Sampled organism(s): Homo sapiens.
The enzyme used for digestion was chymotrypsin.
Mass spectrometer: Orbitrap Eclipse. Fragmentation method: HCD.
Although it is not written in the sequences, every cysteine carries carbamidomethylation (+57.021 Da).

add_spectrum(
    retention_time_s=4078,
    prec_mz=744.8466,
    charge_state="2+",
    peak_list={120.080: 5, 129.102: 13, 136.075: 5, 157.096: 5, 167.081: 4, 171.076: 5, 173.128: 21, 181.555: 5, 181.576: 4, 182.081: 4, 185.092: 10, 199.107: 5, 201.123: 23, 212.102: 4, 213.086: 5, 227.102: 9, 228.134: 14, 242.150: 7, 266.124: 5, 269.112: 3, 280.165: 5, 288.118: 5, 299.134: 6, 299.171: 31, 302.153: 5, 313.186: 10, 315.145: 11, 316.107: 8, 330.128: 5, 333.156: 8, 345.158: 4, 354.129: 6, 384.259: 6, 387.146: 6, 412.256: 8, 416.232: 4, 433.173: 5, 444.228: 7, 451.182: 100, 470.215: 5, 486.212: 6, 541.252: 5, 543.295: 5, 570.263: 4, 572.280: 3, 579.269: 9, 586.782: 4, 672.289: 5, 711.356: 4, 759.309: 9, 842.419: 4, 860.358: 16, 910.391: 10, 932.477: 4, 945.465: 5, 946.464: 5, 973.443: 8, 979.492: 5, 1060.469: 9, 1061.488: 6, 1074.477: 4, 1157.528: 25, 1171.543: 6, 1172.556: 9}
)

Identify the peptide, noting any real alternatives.
- SLMPSLTSGEVAHC 0.99

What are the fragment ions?
173.128 (a2), 201.123 (b2), 316.107 (y2), 387.146 (y3), 486.212 (y4), 570.263 (y11-H2O++), 579.269 (y11++), 672.289 (y6), 759.309 (y7), 860.358 (y8), 973.443 (y9), 1060.469 (y10), 1157.528 (y11)

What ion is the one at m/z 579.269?
The identity of the m/z 579.269 peak is y11++: the last 11 residues (PSLTSGEVAHC), charge 2+.

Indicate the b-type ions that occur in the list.
b2.

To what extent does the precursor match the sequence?
Computed m/z 744.8447, giving +2.5 ppm error.

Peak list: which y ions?
y2, y3, y4, y6, y7, y8, y9, y10 and y11.